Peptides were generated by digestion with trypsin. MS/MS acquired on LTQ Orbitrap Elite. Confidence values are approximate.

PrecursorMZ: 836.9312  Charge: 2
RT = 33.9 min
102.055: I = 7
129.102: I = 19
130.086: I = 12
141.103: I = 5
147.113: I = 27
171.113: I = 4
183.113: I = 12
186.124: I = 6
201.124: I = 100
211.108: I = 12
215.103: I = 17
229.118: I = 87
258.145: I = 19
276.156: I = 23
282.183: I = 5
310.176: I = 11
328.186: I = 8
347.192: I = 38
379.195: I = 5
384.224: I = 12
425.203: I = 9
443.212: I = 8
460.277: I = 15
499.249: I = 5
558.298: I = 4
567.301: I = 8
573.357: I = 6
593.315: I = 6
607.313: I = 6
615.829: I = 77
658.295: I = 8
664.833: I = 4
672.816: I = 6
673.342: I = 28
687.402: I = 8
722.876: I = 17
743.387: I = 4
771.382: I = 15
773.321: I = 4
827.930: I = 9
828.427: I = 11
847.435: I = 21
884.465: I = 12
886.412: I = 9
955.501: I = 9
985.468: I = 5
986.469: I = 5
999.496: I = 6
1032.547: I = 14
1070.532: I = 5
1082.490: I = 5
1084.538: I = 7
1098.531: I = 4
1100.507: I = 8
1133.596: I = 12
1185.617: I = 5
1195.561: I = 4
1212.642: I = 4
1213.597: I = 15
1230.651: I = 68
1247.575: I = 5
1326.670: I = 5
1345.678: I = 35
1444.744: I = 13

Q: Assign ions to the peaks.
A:
- 147.113: y1 +K
- 276.156: y2 +E
- 347.192: y3 +A
- 460.277: y4 +L
- 573.357: y5 +L
- 687.402: y6 +N
- 847.435: y7 +C[Carbamidomethyl]
- 1032.547: y8 +K[Carbamidomethyl]
- 1133.596: y9 +T
- 567.301: y9²⁺
- 1230.651: y10 +P
- 615.829: y10²⁺
- 1345.678: y11 +D
- 673.342: y11²⁺
- 1444.744: y12 +V
- 722.876: y12²⁺
- 229.118: b2 +EV
- 328.186: b3 +V
- 443.212: b4 +D
- 986.469: b8
- 1100.507: b9 +N
- 1213.597: b10 +L
- 1326.670: b11 +L
- 129.102: y1-H2O
- 130.086: y1-NH3
- 258.145: y2-H2O
- 558.298: y9-H2O²⁺
- 1212.642: y10-H2O
- 607.313: y10-NH3²⁺
- 664.833: y11-NH3²⁺
- 211.108: b2-H2O
- 310.176: b3-H2O
- 425.203: b4-H2O
- 1082.490: b9-H2O
- 102.055: a1
- 201.124: a2
- 827.930: parent-H2O²⁺
- 828.427: parent-NH3²⁺
- 215.103: int. VD
- 384.224: int. PTK[Carbamidomethyl]
- 499.249: int. DPTK[Carbamidomethyl]
- 658.295: int. PTK[Carbamidomethyl]C[Carbamidomethyl]N
- 771.382: int. PTK[Carbamidomethyl]C[Carbamidomethyl]NL

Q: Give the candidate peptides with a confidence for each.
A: EVVDPTK[Carbamidomethyl]C[Carbamidomethyl]NLLAEK
Chance of being right: 0.90

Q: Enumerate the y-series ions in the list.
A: y1, y2, y3, y4, y5, y6, y7, y8, y9, y10, y11 and y12.

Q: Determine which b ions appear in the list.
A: b2, b3, b4, b8, b9, b10 and b11.

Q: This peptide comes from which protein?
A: Alpha-2-HS-glycoprotein (AHSG, P12763, Bos taurus), residues 212 to 225.

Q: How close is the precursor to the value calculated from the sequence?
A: Since the calculated m/z is 836.9324, the error works out to -1.4 ppm.